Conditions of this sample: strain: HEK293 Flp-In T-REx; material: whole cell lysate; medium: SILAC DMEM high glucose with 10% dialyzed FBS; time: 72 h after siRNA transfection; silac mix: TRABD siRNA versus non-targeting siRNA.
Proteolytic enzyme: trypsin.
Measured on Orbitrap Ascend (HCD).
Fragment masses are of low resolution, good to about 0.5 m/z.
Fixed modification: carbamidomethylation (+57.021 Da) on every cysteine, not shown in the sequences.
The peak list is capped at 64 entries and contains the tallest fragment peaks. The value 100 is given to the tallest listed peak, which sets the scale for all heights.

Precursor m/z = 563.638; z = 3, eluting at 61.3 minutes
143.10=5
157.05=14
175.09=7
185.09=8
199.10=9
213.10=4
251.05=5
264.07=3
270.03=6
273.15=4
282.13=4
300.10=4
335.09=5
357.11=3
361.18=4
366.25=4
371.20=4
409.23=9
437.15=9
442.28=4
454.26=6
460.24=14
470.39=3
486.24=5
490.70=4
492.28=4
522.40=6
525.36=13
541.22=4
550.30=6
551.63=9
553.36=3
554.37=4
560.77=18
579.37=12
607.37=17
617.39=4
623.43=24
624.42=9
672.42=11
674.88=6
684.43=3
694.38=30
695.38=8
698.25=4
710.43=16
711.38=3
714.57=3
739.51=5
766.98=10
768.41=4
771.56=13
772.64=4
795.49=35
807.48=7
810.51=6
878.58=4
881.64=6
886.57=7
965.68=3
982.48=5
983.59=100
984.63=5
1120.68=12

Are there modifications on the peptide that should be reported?
Yes, modified as follows: a heavy SILAC label on R16.

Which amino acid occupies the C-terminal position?
It is arginine (R).

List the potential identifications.
VGLADLHPDVFATAPR(+10.01) 99%

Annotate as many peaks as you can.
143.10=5 ?
157.05=14 b2
175.09=7 ?
185.09=8 y1
199.10=9 ?
213.10=4 ?
251.05=5 ?
264.07=3 ?
270.03=6 ?
273.15=4 ?
282.13=4 ?
300.10=4 ?
335.09=5 ?
357.11=3 ?
361.18=4 ?
366.25=4 ?
371.20=4 ?
409.23=9 ?
437.15=9 ?
442.28=4 ?
454.26=6 y4
460.24=14 ?
470.39=3 ?
486.24=5 ?
490.70=4 ?
492.28=4 y9(2+)
522.40=6 ?
525.36=13 y5
541.22=4 ?
550.30=6 ?
551.63=9 ?
553.36=3 ?
554.37=4 ?
560.77=18 y10(2+)
579.37=12 ?
607.37=17 ?
617.39=4 y11(2+)
623.43=24 ?
624.42=9 ?
672.42=11 y6
674.88=6 y12(2+)
684.43=3 ?
694.38=30 ?
695.38=8 ?
698.25=4 ?
710.43=16 y13(2+)
711.38=3 ?
714.57=3 ?
739.51=5 ?
766.98=10 y14(2+)
768.41=4 ?
771.56=13 y7
772.64=4 y7+i
795.49=35 y15(2+)
807.48=7 ?
810.51=6 ?
878.58=4 ?
881.64=6 ?
886.57=7 y8
965.68=3 ?
982.48=5 ?
983.59=100 y9
984.63=5 y9+i
1120.68=12 y10

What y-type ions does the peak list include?
y1, y4, y5, y6, y7, y8, y9, y10, y11, y12, y13, y14 and y15.

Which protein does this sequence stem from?
Large ribosomal subunit protein uL4m (MRPL4, Q9BYD3), residues 77 to 92.

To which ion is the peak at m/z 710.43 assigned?
The signal at m/z 710.43 corresponds to y13(2+), namely the last 13 residues (ADLHPDVFATAPR), charge 2+.

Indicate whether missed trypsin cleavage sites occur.
None were missed.